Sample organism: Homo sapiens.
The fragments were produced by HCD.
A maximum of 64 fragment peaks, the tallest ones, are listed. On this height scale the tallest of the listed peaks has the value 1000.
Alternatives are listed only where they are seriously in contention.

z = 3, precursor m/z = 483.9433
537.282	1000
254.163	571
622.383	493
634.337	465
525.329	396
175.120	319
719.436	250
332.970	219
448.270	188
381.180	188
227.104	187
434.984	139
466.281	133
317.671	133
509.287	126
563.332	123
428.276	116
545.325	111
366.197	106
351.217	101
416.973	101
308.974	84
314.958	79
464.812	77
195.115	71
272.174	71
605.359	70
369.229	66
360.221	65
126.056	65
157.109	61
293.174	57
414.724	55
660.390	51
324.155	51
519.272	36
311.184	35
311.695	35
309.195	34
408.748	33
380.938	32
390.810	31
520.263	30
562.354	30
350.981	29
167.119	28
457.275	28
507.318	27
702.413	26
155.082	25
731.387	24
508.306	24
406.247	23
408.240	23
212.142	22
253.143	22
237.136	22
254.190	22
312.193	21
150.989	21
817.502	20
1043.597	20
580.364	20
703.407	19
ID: RPGPEPPPPPPRR
Match probability: 99%
PTMs: none; Molecular formula: C65H104N22O16; Explained intensity: 78%; Bonds covered: 10 of 12; Protein's organism: Homo sapiens; Measured neutral mass: 1448.808 Da
Assigned peaks: 155.082 = internal PG | 157.109 = y1-H2O | 167.119 = internal PP-CO | 175.120 = y1 | 195.115 = internal PP | 227.104 = internal PE | 237.136 = b2-NH3 | 254.163 = b2 | 293.174 = b3-H2O | 311.184 = b3 | 311.695 = y5²⁺ | 317.671 = b6²⁺ | 324.155 = internal PEP | 351.217 = internal PPR | 360.221 = y6²⁺ | 366.197 = b7²⁺ | 381.180 = internal PGPE | 408.240 = b4 | 408.748 = y7²⁺ | 414.724 = b8²⁺ | 428.276 = y3 | 448.270 = internal PPPR | 457.275 = y8²⁺ | 507.318 = y4-H2O | 508.306 = y4-NH3 | 509.287 = a5 | 519.272 = b5-H2O | 525.329 = y4 | 537.282 = b5 | 545.325 = internal PPPPR | 605.359 = y5-NH3 | 622.383 = y5 | 634.337 = b6 | 702.413 = y6-NH3 | 719.436 = y6 | 731.387 = b7